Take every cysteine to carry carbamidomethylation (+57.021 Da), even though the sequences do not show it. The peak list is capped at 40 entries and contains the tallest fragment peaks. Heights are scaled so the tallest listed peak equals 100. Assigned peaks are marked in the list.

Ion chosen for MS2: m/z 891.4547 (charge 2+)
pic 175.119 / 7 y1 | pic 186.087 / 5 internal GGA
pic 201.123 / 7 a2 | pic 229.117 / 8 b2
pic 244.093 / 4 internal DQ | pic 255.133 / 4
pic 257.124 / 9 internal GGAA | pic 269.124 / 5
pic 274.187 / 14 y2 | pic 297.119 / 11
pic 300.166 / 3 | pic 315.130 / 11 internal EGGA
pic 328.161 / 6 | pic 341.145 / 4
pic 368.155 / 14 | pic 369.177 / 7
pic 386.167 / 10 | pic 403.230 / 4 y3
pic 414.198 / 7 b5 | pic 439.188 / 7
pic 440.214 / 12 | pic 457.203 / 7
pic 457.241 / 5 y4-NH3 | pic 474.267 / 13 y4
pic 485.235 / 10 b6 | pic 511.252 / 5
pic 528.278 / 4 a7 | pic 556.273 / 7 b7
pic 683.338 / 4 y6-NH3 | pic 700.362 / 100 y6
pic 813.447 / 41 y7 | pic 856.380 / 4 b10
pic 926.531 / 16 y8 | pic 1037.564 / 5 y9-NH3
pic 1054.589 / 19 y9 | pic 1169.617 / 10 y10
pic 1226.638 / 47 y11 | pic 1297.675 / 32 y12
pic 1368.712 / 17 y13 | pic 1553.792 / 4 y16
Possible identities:
- VEGGAAAGDQILPEAEVR - 99%
Modifications: none; Chemical formula: C75H124N22O28; Calculated monoisotopic mass: 1780.8955 Da; Share of listed intensity explained: 81%; Bonds covered: 13 of 17

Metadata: Experimental condition: run type: standard. Note that fragmentation was by HCD. The sample consists of synthetic peptides.